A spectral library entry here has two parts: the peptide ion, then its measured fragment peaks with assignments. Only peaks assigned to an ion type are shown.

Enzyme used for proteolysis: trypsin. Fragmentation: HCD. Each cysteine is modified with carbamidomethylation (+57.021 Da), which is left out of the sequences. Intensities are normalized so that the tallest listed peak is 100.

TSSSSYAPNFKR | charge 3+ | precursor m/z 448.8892
161.093  36 [a2]
171.077  12 [b2-H2O]
175.119  23 [y1]
189.086  19 [b2]
244.092  13 [int SSS-H2O]
262.105  12 [int SSS]
331.193  24 [y5++]
366.710  14 [y6++]
564.327  17 [y4]
661.379  100 [y5]
732.419  45 [y6]
895.465  21 [y7]
982.523  14 [y8]
Probability correct: 99%